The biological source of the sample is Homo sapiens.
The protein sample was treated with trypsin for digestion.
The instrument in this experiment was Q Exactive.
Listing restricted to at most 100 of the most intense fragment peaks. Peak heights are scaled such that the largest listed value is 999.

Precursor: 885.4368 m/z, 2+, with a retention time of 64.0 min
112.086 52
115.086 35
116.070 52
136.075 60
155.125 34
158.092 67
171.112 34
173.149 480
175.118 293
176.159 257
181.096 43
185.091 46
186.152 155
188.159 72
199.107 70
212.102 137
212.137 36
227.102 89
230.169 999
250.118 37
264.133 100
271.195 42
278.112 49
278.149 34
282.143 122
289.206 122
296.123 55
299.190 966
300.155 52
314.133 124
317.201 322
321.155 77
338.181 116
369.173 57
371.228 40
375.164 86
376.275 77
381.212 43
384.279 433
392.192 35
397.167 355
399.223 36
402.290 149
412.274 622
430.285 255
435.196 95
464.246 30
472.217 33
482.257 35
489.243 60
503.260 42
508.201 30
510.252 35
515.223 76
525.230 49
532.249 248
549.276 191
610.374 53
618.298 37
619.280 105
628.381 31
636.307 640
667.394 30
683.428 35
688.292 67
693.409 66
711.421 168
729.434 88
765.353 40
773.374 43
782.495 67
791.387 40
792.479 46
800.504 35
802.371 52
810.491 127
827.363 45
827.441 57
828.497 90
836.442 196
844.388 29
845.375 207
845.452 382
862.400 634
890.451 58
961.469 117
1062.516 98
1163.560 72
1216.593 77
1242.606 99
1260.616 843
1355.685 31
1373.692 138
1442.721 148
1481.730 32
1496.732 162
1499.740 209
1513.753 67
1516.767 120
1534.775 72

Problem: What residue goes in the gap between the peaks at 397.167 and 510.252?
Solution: It works out to 113.085, which fits leucine or isoleucine (L/I) (residue mass 113.084).

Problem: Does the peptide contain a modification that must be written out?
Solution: Yes, the peptide bears a TMT 6/10/11-plex tag on the N-terminus and phosphorylation on S1.

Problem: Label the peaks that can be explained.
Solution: y1 at 175.118, y2 at 338.181, y4 at 549.276, y5 at 636.307, y6 at 765.353, y7 at 862.400, y8 at 961.469, y9 at 1062.516, y10 at 1163.560, y11 at 1260.616, y12 at 1373.692, b1 at 397.167, b2 at 510.252, y1-NH3 at 158.092, y2-NH3 at 321.155, y3-NH3 at 435.196, y4-NH3 at 532.249, y5-H2O at 618.298, y5-NH3 at 619.280, y7-H2O at 844.388, y7-NH3 at 845.375, y11-H2O at 1242.606, y12-H2O at 1355.685, b2-H3PO4 at 412.274, b4-H3PO4 at 610.374, b5-H3PO4 at 711.421, b5-H2O at 791.387, b6-H3PO4 at 810.491, b6-H2O at 890.451, a1 at 369.173, a2 at 482.257, prec-H3PO4++ at 836.442, int(PT-CO) at 171.112, int(PT-H2O) at 181.096, int(SP) at 185.091, int(PT) at 199.107, int(PN) at 212.102, int(PE) at 227.102, int(NY-CO) at 250.118, int(NY) at 278.112, int(PTT-H2O) at 282.143, int(PES-H2O) at 296.123, int(PTT) at 300.155, int(PES) at 314.133, int(PNY) at 375.164, int(PTTV) at 399.223, int(PESPN) at 525.230, int(PESPNY) at 688.292, imm(R-NH3) at 112.086, imm(Y) at 136.075, intact tag at 230.169

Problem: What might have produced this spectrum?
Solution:
  (tmt)-S(ph)LPTTVPESPNYR (0.99)

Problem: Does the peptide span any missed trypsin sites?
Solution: None.

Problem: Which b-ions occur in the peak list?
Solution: b1 and b2.

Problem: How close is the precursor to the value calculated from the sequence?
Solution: The theoretical value, m/z 885.4373, yields a relative error of -0.5 ppm.